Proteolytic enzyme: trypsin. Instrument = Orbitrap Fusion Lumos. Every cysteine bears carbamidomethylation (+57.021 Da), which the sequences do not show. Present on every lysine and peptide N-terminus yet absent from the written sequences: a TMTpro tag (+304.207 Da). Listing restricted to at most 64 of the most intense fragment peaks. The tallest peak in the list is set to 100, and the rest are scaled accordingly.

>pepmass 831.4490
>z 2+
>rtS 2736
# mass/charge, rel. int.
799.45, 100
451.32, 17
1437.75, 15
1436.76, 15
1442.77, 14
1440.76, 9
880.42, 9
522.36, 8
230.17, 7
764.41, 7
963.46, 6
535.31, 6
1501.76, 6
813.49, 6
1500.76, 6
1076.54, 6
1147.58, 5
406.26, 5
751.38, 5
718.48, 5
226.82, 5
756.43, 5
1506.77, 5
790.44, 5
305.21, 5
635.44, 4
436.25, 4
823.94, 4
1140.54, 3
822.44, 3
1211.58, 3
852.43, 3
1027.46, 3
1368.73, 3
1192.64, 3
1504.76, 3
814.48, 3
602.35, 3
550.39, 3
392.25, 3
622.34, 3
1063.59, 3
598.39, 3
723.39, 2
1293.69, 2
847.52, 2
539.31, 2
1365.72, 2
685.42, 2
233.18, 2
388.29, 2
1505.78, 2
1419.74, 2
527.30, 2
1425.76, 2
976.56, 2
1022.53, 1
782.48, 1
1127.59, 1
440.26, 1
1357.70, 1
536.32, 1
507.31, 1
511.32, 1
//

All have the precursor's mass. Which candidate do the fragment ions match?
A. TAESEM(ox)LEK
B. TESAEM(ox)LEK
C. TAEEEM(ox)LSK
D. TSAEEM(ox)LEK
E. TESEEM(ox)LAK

E.

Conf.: 99%
Peak identities: 305.21 = intact tag | 406.26 = b1 | 451.32 = y1 | 507.31 = a2 | 522.36 = y2 | 535.31 = b2 | 622.34 = b3 | 635.44 = y3 | 718.48 = y4-CH4SO | 723.39 = a4 | 751.38 = b4 | 782.48 = y4 | 799.45 = prec-CH4SO(2+) | 822.44 = prec-H2O(2+) | 847.52 = y5-CH4SO | 852.43 = a5 | 880.42 = b5 | 963.46 = b6-CH4SO | 976.56 = y6-CH4SO | 1027.46 = b6 | 1063.59 = y7-CH4SO | 1076.54 = b7-CH4SO | 1127.59 = y7 | 1140.54 = b7 | 1147.58 = b8-CH4SO | 1192.64 = y8-CH4SO | 1211.58 = b8